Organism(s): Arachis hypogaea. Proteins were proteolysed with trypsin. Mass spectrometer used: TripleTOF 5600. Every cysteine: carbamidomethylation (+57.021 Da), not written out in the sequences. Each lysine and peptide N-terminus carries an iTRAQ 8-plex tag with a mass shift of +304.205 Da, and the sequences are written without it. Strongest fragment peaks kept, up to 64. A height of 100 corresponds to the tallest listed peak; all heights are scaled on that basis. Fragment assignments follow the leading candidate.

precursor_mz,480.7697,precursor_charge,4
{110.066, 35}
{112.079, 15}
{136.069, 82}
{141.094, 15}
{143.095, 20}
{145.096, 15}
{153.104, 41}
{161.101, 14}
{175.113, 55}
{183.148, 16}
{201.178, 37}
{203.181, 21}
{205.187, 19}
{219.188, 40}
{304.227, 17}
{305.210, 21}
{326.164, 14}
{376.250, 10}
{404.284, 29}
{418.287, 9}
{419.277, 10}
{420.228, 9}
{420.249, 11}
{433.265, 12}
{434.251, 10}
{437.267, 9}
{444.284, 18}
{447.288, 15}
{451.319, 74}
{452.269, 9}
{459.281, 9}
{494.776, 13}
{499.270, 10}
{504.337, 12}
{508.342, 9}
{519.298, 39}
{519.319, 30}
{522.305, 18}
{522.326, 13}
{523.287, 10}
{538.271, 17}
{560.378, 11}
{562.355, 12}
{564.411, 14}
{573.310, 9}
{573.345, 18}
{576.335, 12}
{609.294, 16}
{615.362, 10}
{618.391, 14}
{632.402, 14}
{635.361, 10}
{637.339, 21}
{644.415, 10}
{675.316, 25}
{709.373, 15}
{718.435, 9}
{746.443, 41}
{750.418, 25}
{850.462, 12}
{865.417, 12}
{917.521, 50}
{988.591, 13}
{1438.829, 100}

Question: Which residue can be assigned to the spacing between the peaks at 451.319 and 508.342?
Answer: The gap equals 57.023 and corresponds to glycine (G), which has a residue mass of 57.021.

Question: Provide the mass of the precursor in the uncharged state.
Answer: Multiplying (m/z − 1.00728) by 4 gives a neutral mass of 1919.050 Da.

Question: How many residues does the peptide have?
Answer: A total of 13 residues.

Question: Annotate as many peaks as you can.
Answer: 305.21 = tag ion | 451.32 = y1+ | 494.78 = y7++ | 508.34 = y2+ | 523.29 = y8++ | 576.34 = b2+ | 746.44 = b4+ | 917.52 = y6+

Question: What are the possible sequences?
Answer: RDIGEGAASHNGK, probability 0.99

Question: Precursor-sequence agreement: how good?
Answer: A theoretical m/z of 480.7681 puts the error at +3.2 ppm.

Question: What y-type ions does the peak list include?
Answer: y1, y2, y6, y7 and y8.

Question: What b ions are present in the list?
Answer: b2 and b4.

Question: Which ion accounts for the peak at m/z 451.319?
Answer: At m/z 451.319: y1+, corresponding to the last residue (K), charge 1+.